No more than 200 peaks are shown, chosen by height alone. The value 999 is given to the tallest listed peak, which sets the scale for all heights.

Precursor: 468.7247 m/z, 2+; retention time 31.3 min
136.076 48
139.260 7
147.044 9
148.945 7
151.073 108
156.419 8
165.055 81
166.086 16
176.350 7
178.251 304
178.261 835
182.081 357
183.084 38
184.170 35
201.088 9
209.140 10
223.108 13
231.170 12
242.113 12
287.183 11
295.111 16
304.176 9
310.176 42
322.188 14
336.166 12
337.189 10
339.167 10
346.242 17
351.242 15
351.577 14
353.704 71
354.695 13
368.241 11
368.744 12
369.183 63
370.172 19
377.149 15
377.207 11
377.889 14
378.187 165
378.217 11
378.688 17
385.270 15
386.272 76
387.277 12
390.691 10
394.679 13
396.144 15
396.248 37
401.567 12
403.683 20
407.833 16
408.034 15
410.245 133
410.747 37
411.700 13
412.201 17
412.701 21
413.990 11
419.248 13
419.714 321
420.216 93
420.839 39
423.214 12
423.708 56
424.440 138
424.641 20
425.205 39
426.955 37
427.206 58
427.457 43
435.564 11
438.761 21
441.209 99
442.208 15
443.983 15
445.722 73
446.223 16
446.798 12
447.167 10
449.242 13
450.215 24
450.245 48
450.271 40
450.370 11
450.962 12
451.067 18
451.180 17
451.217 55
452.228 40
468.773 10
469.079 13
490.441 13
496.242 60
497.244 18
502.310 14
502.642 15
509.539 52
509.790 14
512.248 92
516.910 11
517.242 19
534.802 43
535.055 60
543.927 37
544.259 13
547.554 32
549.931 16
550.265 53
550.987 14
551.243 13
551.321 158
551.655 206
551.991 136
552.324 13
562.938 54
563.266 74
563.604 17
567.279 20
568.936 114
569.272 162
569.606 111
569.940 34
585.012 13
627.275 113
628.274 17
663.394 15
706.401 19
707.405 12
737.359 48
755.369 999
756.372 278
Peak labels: 182.081 is y1, 310.176 is y2, 425.205 is y3, 496.242 is y4, 567.279 is y5, 412.201 is y7^2+, 242.113 is b2, 370.172 is b3, 441.209 is b4, 512.248 is b5, 627.275 is b6, 755.369 is b7, 378.187 is b7^2+, 339.167 is y6-18^2+, 403.683 is y7-17^2+, 737.359 is b7-18, 369.183 is b7-18^2+, 136.076 is Imm-Y, 183.084 is y1 isotope, 378.688 is b7^2+ isotope, 442.208 is b4 isotope, 497.244 is y4 isotope, 628.274 is b6 isotope, 756.372 is b7 isotope
ID: [Acetyl]-AQQAADKY
P(correct): 0.99
Calculated mass: 935.4349 Da; Cleavages seen: 7 of 7; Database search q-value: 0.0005; Source protein: Myosin-9 (MYH9, P35579); Position in protein: 2-9

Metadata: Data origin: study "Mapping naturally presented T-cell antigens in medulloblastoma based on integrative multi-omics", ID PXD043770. The biological material was derived from Homo sapiens. Conditions of this sample: material: brain tumor tissue; clinical group: medulloblastoma; extract: HLA class I immunoprecipitation (W6/32). The analysis was done without digesting the sample with a protease. Acquisition details: instrument Orbitrap Fusion Lumos, fragmentation CID.